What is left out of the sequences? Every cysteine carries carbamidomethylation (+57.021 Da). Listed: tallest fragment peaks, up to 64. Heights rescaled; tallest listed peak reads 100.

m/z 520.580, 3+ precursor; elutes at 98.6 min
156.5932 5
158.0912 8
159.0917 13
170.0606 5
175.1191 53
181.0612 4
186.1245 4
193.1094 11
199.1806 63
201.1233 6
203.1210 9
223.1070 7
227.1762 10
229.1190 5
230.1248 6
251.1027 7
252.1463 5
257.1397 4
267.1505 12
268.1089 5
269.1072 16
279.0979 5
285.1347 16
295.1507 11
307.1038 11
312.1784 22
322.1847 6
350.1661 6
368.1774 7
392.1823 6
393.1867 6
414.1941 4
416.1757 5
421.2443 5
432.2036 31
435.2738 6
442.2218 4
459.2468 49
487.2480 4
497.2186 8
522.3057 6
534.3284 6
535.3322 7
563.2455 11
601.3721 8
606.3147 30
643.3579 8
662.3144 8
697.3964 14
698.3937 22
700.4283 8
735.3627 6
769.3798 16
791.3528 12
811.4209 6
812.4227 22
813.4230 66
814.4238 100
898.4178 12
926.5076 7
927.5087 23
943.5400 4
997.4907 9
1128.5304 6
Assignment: FFHMVEYFFHR
Reliability: very likely
Alternatives: FHFMVEYFFHR (long shot)
Modifications: none; Theoretical neutral mass: 1558.7180 Da; Matched intensity: 38%; Backbone bonds with an ion: 8 of 10; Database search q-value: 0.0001; Taxon: Bombyx mori
Peak assignments, taking the likeliest candidate: 175.12 y1 | 459.25 y3 | 432.20 b3 | 606.31 y4 | 312.18 y2 | 769.38 y5 | 898.42 y6 | 267.15 a2 | 791.35 b6 | 563.25 b4 | 295.15 y2-NH3 | 997.49 y7 | 662.31 b5 | 497.22 HMVE internal | 158.09 y1-NH3 | 368.18 HMV internal | 1128.53 y8 | 392.18 VEY internal | 230.12 y3^2 | 416.18 FHM internal | 156.59 y2^2 | 414.19 b3-H2O | 442.22 y3-NH3

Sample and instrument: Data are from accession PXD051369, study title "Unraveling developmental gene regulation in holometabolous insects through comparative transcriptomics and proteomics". Species of origin: Bombyx mori. Sample details: material: whole animal; time: egg, freshly laid (white); stage: egg. The digest was prepared with trypsin. The measurements used Orbitrap Exploris 480 as the mass spectrometer and HCD for fragmentation.